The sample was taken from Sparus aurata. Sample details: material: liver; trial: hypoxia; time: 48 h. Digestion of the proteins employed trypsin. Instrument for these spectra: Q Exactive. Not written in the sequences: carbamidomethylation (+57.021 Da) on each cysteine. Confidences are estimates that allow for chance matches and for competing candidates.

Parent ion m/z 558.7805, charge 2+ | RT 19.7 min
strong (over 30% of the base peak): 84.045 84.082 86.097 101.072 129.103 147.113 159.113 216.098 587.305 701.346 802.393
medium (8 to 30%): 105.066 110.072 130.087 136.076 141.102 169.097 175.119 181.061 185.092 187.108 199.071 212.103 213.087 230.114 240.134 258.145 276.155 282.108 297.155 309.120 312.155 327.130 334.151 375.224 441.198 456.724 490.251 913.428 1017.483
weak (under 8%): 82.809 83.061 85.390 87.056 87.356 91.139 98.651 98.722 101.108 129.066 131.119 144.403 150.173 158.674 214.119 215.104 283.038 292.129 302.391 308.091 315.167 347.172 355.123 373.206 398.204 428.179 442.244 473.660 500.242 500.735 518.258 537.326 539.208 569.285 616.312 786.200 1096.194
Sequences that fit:
* VSQTNPDVEK: 0.99
Modified residues: none; Elemental formula: C46H77N13O19; Precursor mass error: +0.5 ppm; Cleavages seen: 9 of 9; Neutral mass: 1115.546 Da; Residues whose order the peaks leave open: none
Peak assignments:
y1	147.11
y2	276.16
y3	375.22
y4	490.25
y5	587.31
y6	701.35
y7	802.39
y9	1017.48
b2	187.11
b3	315.17
y1-H2O	129.10
y1-NH3	130.09
y2-H2O	258.15
y8-NH3	913.43
y8-H2O++	456.72
y9-H2O++	500.24
y9-NH3++	500.74
b2-H2O	169.10
b3-H2O	297.16
b4-H2O	398.20
a2	159.11
int. PDV	312.16
int. NPD	327.13
int. TNPD	428.18
int. PDVE	441.20
E-H2O immonium	84.05
K-NH3 immonium	84.08
N immonium	87.06
Q immonium	101.07
K immonium	101.11